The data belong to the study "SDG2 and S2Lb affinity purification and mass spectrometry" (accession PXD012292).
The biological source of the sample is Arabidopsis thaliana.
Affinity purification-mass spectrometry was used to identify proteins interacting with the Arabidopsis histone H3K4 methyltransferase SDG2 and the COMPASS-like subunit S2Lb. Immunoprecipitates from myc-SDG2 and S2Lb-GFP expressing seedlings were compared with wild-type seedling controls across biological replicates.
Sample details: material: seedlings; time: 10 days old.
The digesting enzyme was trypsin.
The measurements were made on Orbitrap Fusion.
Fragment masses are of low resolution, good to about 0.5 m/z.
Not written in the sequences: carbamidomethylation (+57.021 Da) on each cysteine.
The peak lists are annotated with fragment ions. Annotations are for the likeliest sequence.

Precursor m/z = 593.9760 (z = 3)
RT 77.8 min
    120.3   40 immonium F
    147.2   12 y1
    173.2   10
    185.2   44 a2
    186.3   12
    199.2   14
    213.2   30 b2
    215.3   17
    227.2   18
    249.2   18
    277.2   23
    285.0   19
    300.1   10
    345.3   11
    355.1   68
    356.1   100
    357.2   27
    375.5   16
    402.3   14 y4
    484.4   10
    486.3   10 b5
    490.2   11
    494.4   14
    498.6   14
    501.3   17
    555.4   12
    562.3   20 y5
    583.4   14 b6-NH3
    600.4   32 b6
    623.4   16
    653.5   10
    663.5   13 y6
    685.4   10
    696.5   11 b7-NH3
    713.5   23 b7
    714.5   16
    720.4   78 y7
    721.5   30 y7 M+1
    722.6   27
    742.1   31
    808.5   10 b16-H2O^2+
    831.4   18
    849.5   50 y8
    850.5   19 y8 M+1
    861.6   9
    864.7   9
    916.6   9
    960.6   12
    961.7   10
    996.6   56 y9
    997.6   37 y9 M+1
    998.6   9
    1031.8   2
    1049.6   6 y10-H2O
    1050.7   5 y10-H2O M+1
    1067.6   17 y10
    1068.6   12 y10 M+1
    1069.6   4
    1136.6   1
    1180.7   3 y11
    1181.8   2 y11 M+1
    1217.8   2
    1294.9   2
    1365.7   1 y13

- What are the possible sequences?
  VLAMANLAFEGTCIAAK
Match confidence: high, 99%
Other possibilities: -

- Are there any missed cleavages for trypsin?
  It has none.

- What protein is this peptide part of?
  Beta-amylase 2, chloroplastic (BAM2, O65258), residues 361 to 377 (other genes whose proteins hold it: 1).

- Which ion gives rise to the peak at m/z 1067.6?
  At m/z 1067.6 the ion is y10, which denotes the last 10 residues (AFEGTCIAAK), charge 1+.